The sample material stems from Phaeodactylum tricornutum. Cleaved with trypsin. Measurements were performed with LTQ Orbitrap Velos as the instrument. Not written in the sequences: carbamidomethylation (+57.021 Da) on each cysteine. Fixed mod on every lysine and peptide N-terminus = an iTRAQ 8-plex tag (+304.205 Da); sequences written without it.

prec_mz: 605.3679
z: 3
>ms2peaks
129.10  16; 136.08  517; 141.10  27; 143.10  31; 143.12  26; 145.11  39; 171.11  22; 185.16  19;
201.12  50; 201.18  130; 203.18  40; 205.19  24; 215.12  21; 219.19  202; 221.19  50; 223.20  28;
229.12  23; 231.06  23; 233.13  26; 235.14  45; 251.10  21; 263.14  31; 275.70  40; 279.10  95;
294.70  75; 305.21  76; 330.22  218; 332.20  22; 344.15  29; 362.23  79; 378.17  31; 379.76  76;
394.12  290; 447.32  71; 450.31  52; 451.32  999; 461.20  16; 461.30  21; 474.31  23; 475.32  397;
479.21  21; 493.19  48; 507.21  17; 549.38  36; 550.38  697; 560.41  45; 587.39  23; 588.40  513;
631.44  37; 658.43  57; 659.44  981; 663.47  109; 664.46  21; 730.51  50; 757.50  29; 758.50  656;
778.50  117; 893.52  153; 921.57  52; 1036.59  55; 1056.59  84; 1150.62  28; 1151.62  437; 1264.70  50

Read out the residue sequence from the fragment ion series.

The precursor, m/z 605.3679 with charge state 3+, has neutral mass 1813.082 Da.

The y-ion series, read from the C-terminus, with a start of 19.018 (water plus a proton):
y1 451.32: +432.30 = K(+304.21)
y2 550.38: +99.06 = V
y3 663.47: +113.09 = L/I
y4 778.50: +115.03 = D
y5 893.52: +115.02 = D
y6 1056.59: +163.07 = Y
MH+ exceeds the last y ion by 757.50, corresponding to residues not identified by this step

Reading the b ions from the N-terminus, with a proton (1.007) as the start:
b1 362.23: +361.22 = G with the terminal +304.21
b2 475.32: +113.09 = L/I
b3 588.40: +113.08 = L/I
b4 659.44: +71.04 = A
b5 758.50: +99.06 = V
b6 921.57: +163.07 = Y
b7 1036.59: +115.02 = D
b8 1151.62: +115.03 = D
b9 1264.70: +113.08 = L/I
Subtract the last b ion from the whole peptide (MH+, less water): 531.38 = a mass that would fit K(+304.21) + V

For the matched peptide, GLIAVYDDLVK, the calculated mass is 1813.081 Da. The mass differences alone cannot distinguish L from I.

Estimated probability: 99%
Ion assignments:
y1: 451.32
b4: 659.44
y2: 550.38
b5: 758.50
imm Y: 136.08
b3: 588.40
b8: 1151.62
b2: 475.32
YDD internal: 394.12
y5: 893.52
y4: 778.50
y3: 663.47
YD internal: 279.10
y6: 1056.59
b1: 362.23
tag ion: 305.21
a2: 447.32
b7: 1036.59
b6: 921.57
DL-CO internal: 201.12
b9: 1264.70
a5: 730.51
VYDD internal: 493.19
a3: 560.41
VY-CO internal: 235.14
y2^2: 275.70
a4: 631.44
VYD internal: 378.17
VY internal: 263.14
DDL internal: 344.15
AV-CO internal: 143.12
DL internal: 229.12
DD internal: 231.06
AV internal: 171.11
YD-CO internal: 251.10
YDDL internal: 507.21